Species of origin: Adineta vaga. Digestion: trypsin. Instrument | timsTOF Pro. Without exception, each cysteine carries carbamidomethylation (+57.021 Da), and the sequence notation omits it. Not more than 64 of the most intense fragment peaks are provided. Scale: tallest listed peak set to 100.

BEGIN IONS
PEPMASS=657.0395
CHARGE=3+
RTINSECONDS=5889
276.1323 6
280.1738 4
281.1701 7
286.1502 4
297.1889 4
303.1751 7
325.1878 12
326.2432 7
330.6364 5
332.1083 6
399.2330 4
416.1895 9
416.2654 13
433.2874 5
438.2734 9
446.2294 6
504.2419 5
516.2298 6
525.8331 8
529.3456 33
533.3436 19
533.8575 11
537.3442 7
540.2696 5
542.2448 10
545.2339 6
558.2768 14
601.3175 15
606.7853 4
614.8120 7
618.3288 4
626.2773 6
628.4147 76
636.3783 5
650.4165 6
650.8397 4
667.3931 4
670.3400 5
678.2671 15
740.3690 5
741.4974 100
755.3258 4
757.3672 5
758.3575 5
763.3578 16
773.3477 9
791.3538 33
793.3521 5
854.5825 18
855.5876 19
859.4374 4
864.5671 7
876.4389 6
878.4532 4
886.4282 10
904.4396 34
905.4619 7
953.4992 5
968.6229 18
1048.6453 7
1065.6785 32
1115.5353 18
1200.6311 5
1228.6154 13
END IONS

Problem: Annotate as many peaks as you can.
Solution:
276.1323	b3
286.1502	y2-NH3
303.1751	y2
325.1878	internal-LPN
326.2432	internal-ILV
332.1083	internal-SED
399.2330	y3-NH3
416.1895	b5-H2O
416.2654	y3
438.2734	internal-LLPN
529.3456	y4
533.3436	y9(2+)
545.2339	b6-H2O
628.4147	y5
678.2671	b7
741.4974	y6
763.3578	a8
773.3477	b8-H2O
791.3538	b8
854.5825	y7
855.5876	y7 iso1
876.4389	a9
886.4282	b9-H2O
904.4396	b9
968.6229	y8
1048.6453	y9-NH3
1065.6785	y9
1115.5353	b11
1200.6311	a12
1228.6154	b12

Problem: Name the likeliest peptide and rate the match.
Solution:
1. FGAASEDLLPNILVLLQR, confident, 99%

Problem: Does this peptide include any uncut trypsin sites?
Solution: No missed sites.

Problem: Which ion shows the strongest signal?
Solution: You are looking at y6 at m/z 741.4974, which corresponds to the last 6 residues (LVLLQR), charge 1+.

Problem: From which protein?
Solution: Coatomer subunit gamma (EDS130_LOCUS15192, A0A814HAJ5, Adineta ricciae), residues 504 to 521 (not unique: other genes encoding it, 1).